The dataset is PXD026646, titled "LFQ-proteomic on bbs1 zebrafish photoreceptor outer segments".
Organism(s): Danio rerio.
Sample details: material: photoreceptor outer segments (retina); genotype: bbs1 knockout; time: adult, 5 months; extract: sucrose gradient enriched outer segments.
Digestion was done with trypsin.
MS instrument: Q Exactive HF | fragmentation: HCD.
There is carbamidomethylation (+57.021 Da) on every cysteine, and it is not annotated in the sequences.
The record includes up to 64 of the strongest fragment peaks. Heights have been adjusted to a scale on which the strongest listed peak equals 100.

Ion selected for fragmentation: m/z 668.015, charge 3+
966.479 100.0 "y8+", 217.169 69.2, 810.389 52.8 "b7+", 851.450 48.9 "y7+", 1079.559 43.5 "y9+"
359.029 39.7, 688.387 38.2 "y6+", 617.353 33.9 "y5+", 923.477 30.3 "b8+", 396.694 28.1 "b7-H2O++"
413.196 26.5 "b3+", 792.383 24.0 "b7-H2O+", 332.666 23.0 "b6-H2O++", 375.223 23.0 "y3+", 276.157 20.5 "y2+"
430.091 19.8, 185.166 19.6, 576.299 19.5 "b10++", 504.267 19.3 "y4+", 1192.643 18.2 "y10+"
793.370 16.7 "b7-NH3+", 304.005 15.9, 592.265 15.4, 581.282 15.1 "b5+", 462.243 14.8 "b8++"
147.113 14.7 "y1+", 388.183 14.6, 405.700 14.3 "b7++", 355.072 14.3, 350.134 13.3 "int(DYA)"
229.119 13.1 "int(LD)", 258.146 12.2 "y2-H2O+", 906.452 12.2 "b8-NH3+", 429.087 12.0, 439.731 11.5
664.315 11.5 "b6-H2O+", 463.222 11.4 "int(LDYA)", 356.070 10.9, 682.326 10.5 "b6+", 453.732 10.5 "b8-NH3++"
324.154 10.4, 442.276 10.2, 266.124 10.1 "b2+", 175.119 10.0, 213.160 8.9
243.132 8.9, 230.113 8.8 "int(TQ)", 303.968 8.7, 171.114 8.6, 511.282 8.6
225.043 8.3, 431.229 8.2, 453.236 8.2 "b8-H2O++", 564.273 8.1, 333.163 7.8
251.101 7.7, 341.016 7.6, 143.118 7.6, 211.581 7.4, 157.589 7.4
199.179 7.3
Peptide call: QHFPATQLLDYALEVEK
Assignment confidence: near certain, 99%
Cleavages seen: 14 of 16
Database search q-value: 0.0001
Source protein: ATP-citrate synthase isoform X1 (aclya, A0AC58ILN4)